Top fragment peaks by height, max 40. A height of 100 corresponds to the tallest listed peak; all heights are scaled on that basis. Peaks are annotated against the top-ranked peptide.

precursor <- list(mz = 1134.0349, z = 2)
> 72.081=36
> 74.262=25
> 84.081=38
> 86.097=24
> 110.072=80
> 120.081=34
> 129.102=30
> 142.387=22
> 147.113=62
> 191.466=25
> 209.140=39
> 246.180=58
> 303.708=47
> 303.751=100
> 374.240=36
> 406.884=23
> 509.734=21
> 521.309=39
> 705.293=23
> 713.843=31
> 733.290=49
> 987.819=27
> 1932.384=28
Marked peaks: [(147.113, "y1 +K"), (246.180, "y2 +V"), (374.240, "y4 +GA"), (521.309, "y5 +F"), (733.290, "b6"), (129.102, "y1-H2O"), (72.081, "imm V"), (84.081, "imm K-NH3"), (86.097, "imm L/I"), (110.072, "imm H"), (120.081, "imm F")]
Candidate sequences:
1. AFDDFHVVNENTEIDFGAVK, probability 0.90
Formula: C102H147N25O34
Calculated monoisotopic mass: 2266.0542 Da
Bond coverage: 5 of 19
Order taken from the database: A1-H6, V7-D15, G17-A18

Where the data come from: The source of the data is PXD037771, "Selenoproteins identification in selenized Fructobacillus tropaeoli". The sample comes from Fructobacillus tropaeoli. Experimental condition: strain: CRL 2034; material: cell-free extract; medium: MRSf; time: 24 h growth; extract: size-exclusion chromatography selenium peak fraction, trypsin digest. The peptides come from proteins digested with trypsin. For these measurements the instrument was Q Exactive HF and fragmentation was done by HCD.